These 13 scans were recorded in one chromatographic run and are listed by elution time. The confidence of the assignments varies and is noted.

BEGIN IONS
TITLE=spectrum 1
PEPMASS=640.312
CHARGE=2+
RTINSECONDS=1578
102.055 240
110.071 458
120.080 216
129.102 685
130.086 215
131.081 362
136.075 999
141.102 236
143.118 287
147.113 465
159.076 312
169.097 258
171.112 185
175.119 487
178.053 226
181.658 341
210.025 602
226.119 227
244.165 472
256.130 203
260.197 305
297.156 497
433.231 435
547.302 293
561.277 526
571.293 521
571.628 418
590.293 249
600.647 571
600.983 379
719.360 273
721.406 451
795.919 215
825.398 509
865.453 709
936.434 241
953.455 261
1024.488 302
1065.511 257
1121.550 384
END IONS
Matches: none found

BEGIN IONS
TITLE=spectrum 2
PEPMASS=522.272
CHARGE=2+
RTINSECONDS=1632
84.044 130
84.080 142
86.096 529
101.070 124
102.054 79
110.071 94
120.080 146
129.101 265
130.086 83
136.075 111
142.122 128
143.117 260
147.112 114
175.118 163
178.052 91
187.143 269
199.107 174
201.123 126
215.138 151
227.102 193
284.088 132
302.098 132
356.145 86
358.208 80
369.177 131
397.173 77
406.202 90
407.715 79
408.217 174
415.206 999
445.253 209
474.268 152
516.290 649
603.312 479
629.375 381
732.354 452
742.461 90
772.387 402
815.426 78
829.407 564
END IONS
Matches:
* LTPEEIE[Carbamidomethyl]R [70%]
Labelled peaks: {"y1": 175.12, "y3": 474.27, "y4": 603.31, "y5": 732.35, "y6": 829.41, "y6++": 415.21, "b2": 215.14, "y6-H2O++": 406.20, "a2": 187.14, "TP internal": 199.11, "PE internal": 227.10, "PEE internal": 356.15, "immonium E-H2O": 84.04, "immonium L/I": 86.10, "immonium E": 102.05}

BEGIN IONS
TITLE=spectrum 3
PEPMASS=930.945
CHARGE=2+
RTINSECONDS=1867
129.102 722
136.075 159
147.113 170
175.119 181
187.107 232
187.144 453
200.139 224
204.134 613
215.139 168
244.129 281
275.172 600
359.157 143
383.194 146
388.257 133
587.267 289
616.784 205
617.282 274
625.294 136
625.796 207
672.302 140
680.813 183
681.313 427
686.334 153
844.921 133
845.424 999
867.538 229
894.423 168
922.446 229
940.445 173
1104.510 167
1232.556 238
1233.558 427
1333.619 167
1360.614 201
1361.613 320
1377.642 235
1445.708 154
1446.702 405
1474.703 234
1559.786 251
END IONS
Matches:
* D[Carbamidomethyl]VGRPNFEESGPTSVGR [30%]
Labelled peaks: {"y1": 175.12, "y16++": 844.92, "a2": 244.13, "parent-NH3++": 922.45}

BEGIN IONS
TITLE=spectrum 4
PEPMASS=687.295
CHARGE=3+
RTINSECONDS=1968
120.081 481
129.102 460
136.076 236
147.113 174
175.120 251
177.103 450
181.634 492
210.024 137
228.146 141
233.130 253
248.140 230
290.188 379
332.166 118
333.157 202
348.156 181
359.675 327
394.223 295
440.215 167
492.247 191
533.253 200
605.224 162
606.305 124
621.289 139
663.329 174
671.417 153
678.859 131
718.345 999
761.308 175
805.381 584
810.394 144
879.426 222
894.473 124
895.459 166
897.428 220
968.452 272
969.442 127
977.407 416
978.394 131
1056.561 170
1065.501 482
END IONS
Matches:
* RAPS[Phospho]PDGFSPYSPEETSR [95%]
Molecular formula: C85H127N24O34P; Order taken from the database: R1-A2, P3-G7, F8-S9, E15-S17
Labelled peaks: {"y1": 175.12, "y4": 492.25, "y5": 621.29, "y6": 718.35, "y6++": 359.68, "y7": 805.38, "y8": 968.45, "y9": 1065.50, "y9++": 533.25, "b2": 228.15, "b7": 761.31, "b4-H3PO4": 394.22, "b6-H3PO4": 606.31, "b7-H3PO4": 663.33, "b7-H3PO4++": 332.17, "b8-H3PO4": 810.39, "b9-H3PO4": 897.43, "b9-H2O": 977.41, "b9-NH3": 978.39, "SPY internal": 348.16, "immonium F": 120.08, "immonium Y": 136.08}

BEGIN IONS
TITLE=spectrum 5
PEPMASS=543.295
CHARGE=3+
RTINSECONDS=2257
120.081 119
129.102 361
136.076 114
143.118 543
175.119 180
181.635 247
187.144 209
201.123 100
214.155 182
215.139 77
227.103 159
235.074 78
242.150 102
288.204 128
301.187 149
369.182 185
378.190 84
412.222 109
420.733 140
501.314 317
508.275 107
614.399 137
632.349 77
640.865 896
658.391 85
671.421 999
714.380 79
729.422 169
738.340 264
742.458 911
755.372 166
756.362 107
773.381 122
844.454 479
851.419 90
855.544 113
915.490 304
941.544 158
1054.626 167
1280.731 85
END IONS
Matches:
* ISM[Oxidation]PEID[Carbamidomethyl]LNLKGPK [25%]
* ISM[Oxidation]PEIDLNLK[Carbamidomethyl]GPK [10%]
Positional isomers that this scan does not fully resolve.
Labelled peaks for the leading candidate: {"y3": 301.19, "y8": 941.54, "y9": 1054.63, "y11": 1280.73, "y11++": 640.87, "y12++": 714.38, "b2": 201.12, "y1-H2O": 129.10, "y11-NH3++": 632.35}

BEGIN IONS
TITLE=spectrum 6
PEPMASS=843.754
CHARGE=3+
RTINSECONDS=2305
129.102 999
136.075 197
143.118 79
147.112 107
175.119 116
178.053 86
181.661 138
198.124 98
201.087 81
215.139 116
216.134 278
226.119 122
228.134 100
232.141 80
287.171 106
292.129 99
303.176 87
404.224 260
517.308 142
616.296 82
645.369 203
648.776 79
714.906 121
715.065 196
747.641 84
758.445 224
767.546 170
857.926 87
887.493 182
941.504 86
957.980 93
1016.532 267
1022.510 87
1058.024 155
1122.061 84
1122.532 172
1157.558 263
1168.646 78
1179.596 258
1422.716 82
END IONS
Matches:
* SKAEAESLYQS[Formyl]KYEELQITAGR [75%]
* SKAEAES[Formyl]LYQSKYEELQITAGR [10%]
Positional isomers that this scan does not fully resolve.
Labelled peaks for the leading candidate: {"y1": 175.12, "y2": 232.14, "y3": 303.18, "y4": 404.22, "y5": 517.31, "y6": 645.37, "y7": 758.45, "y8": 887.49, "y9": 1016.53, "y10": 1179.60, "y12": 1422.72, "y20++": 1157.56, "b2": 216.13, "b3": 287.17, "b6": 616.30, "b2-H2O": 198.12, "AE internal": 201.09, "IT internal": 215.14, "YQ internal": 292.13, "immonium Y": 136.08}

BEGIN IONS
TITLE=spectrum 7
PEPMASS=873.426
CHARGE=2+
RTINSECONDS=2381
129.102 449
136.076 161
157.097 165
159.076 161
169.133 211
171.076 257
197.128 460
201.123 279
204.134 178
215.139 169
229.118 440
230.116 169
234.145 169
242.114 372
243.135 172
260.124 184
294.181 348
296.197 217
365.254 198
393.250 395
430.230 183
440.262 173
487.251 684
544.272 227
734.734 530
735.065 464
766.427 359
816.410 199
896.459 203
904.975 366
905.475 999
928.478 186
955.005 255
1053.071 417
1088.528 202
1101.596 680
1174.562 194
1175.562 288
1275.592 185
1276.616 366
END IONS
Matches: no peptide assigned

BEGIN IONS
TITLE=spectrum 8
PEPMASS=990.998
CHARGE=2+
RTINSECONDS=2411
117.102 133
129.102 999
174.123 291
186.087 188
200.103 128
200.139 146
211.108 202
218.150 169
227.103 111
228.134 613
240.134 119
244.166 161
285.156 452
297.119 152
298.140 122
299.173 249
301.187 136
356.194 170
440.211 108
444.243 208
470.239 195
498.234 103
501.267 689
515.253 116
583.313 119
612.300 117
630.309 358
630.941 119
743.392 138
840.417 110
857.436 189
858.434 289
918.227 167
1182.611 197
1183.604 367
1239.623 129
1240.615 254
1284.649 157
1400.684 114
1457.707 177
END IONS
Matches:
* [Carbamidomethyl]-VQANLDTPDINIEGPEAK [65%]
Labelled peaks: {"y2": 218.15, "y4": 444.24, "y5": 501.27, "y6": 630.31, "y7": 743.39, "y8": 857.44, "y11": 1182.61, "b2": 285.16, "b3": 356.19, "b4": 470.24, "b5": 583.31, "y2-H2O": 200.14, "y6-H2O": 612.30, "y8-NH3": 840.42, "a1": 129.10, "AN internal": 186.09, "QA internal": 200.10, "PE internal": 227.10, "NL internal": 228.13, "PEA internal": 298.14, "ANL internal": 299.17, "PDIN internal": 440.21}

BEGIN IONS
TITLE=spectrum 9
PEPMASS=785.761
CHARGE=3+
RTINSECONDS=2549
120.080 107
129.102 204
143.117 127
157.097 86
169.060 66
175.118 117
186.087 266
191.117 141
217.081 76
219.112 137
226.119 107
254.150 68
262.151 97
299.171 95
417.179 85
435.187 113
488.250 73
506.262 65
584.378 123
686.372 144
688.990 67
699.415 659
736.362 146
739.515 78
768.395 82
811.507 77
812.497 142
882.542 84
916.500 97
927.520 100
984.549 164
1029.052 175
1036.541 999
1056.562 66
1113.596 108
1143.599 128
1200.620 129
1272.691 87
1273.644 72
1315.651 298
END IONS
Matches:
* ANLPQSFQVD[Carbamidomethyl]TSKAGVAPLQVK [25%]
* ANLPQSFQVDTSK[Carbamidomethyl]AGVAPLQVK [10%]
Positional isomers that this scan does not fully resolve.
Labelled peaks for the leading candidate: {"y5": 584.38, "y8": 811.51, "y9": 882.54, "y17++": 916.50, "y19++": 1029.05, "y19+++": 686.37, "b2": 186.09, "b3": 299.17, "y1-H2O": 129.10, "b2-NH3": 169.06, "immonium F": 120.08}

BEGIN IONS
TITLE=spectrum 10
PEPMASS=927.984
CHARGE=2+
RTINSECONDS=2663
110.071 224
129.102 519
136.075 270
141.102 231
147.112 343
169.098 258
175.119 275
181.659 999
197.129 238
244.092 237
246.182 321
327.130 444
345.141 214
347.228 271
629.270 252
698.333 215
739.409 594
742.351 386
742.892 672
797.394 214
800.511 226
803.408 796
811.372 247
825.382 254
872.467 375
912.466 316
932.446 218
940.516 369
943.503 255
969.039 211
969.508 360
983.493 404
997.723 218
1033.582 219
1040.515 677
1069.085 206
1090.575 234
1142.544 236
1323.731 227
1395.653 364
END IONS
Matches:
* VSLDVNHFAPEE[Carbamidomethyl]LTVK [20%]
* VSLDVNHFAPE[Carbamidomethyl]ELTVK [20%]
Positional isomers that this scan does not fully resolve.
Labelled peaks for the leading candidate: {"y1": 147.11, "y2": 246.18, "y3": 347.23, "y7": 872.47, "y8": 943.50, "y9": 1090.58, "b8": 912.47, "b9": 983.49, "b12": 1395.65, "b12++": 698.33, "y1-H2O": 129.10, "b2-H2O": 169.10, "immonium H": 110.07}

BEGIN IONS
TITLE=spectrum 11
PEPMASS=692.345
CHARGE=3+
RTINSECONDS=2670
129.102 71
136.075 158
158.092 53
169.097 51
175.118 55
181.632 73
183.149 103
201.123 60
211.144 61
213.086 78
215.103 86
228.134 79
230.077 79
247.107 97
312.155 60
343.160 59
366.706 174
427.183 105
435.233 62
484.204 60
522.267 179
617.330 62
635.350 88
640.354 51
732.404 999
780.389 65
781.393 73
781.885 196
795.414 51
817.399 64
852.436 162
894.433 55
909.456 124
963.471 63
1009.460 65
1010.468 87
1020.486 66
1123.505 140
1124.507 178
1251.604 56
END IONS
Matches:
* VDINAPDVDVQGPDWH[Carbamidomethyl]LK [35%]
Labelled peaks: {"y4": 640.35, "y6": 852.44, "y7": 909.46, "y10": 1251.60, "y13++": 781.89, "y14++": 817.40, "b2": 215.10, "y1-H2O": 129.10, "b10-H2O": 1020.49}

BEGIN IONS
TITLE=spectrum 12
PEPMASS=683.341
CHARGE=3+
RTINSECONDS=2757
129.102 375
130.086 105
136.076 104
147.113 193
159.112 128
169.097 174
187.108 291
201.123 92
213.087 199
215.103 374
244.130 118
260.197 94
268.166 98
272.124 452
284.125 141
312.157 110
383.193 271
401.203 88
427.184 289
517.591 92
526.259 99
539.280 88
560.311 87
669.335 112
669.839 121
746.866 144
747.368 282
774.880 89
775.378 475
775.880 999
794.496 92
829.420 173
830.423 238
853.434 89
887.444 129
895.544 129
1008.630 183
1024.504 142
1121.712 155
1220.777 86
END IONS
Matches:
* VDVSVPDVDVH[Carbamidomethyl]GPDWNLK [15%]
* VDVSVPDVD[Carbamidomethyl]VHGPDWNLK [10%]
* VDVSVPD[Carbamidomethyl]VDVHGPDWNLK [10%]
* VDVSVPDVDVHGPD[Carbamidomethyl]WNLK [5%]
Positional isomers that this scan does not fully resolve.
Labelled peaks for the leading candidate: {"y1": 147.11, "y2": 260.20, "y7": 829.42, "y13++": 774.88, "b2": 215.10, "b4": 401.20, "y1-H2O": 129.10, "y1-NH3": 130.09, "b4-H2O": 383.19, "a2": 187.11, "parent++": 1024.50, "VPD internal": 312.16, "PDVD internal": 427.18}

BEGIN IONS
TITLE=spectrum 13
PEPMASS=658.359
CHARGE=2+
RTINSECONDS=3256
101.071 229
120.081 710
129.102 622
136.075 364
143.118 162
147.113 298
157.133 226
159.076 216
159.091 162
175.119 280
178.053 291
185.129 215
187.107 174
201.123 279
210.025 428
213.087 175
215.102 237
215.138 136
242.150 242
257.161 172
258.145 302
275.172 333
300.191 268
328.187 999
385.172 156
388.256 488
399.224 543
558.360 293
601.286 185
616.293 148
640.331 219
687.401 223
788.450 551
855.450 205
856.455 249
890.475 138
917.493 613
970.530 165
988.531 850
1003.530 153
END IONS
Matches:
* [Formyl]-SVLAETEGILQK [85%]
Molecular formula: C57H98N14O21; Order taken from the database: S1-V2, G8-I9
Labelled peaks: {"y1": 147.11, "y2": 275.17, "y3": 388.26, "y5": 558.36, "y6": 687.40, "y7": 788.45, "y8": 917.49, "y9": 988.53, "b2": 215.10, "b3": 328.19, "b4": 399.22, "y1-H2O": 129.10, "y2-H2O": 257.16, "y2-NH3": 258.15, "y9-H2O": 970.53, "a2": 187.11, "a3": 300.19, "LA-CO internal": 157.13, "LA internal": 185.13, "LQ internal": 242.15, "immonium Q": 101.07}

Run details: The origin of the sample is Mus musculus. Proteins were digested with trypsin. Instrument: Orbitrap Eclipse; fragmentation: HCD.